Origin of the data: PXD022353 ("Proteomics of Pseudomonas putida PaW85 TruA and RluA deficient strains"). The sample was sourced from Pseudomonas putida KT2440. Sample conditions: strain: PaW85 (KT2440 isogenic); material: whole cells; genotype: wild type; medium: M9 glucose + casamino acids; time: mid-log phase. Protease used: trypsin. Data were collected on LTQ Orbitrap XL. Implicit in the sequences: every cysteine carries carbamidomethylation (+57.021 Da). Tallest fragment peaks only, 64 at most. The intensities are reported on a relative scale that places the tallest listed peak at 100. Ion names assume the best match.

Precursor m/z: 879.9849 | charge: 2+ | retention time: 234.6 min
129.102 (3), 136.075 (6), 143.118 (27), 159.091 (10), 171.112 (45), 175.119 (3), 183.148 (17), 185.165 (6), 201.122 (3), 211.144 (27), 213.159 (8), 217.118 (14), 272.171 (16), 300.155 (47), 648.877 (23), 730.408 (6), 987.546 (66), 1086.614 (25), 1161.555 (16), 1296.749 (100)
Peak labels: {"imm(Y)": 136.075, "a2": 143.118, "b2": 171.112, "y1": 175.119, "internal PL-CO": 183.148, "internal LV-CO": 185.165, "internal PL": 211.144, "internal LV": 213.159, "b3": 300.155, "y12^2+": 648.877, "y13^2+": 730.408, "y9": 987.546, "y10": 1086.614, "y12": 1296.749}
Call: AVEYPLVGEDLLALTR
Confidence in the match: 0.90
Modifications: none | Calculated mass: 1757.9564 Da | Cleavages seen: 6 of 15 | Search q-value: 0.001 | Observed mass: 1757.955 Da